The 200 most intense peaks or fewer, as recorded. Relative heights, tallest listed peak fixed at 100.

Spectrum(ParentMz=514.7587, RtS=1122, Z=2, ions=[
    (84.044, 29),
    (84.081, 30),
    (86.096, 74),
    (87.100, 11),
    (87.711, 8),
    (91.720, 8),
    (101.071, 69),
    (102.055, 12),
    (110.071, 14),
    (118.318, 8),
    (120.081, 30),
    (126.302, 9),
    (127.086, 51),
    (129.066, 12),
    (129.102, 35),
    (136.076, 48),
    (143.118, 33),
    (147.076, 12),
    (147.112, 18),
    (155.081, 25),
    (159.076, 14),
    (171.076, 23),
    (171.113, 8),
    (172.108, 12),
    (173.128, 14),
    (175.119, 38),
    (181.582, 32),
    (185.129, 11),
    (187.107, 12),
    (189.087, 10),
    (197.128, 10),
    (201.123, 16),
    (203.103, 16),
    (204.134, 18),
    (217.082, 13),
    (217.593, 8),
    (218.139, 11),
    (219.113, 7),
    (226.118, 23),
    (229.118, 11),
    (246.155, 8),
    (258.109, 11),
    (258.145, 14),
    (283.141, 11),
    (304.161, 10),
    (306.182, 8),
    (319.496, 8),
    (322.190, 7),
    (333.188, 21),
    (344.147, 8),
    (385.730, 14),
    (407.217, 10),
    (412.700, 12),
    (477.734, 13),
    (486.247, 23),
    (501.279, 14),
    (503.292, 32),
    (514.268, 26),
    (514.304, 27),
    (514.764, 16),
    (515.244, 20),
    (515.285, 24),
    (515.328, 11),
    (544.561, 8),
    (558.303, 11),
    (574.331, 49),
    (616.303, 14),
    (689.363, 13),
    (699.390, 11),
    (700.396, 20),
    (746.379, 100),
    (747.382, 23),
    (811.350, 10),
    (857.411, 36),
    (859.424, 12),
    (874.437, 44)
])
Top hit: GPQGDAGLTGR
Est. probability: 99%
Modified residues: none | Backbone bonds with an ion: 8 of 10 | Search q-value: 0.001 | Specificity: one end was not made by the enzyme | Order taken from the database: G7-L8, T9-G10
What each peak is: 84.044 imm(Q-NH3); 86.096 imm(L/I); 87.100 imm(L/I) isotope; 101.071 imm(Q); 127.086 a2; 155.081 b2; 175.119 y1; 283.141 b3; 333.188 y3; 477.734 y10-NH3++; 486.247 y10++; 503.292 y5; 574.331 y6; 689.363 y7; 746.379 y8; 747.382 y8 isotope; 857.411 y9-NH3; 874.437 y9

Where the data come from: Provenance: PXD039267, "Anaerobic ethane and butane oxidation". Sample conditions: organism: enrichment culture dominated by Candidatus Alkanivorans nitratireducens; material: enrichment culture cells; treatment: ethane and nitrate; time: Phase 2 (nitrite reduction after nitrate depletion); setting: anaerobic bioreactor. The enzyme used for digestion was trypsin. Instrument: Q Exactive (fragmentation by HCD).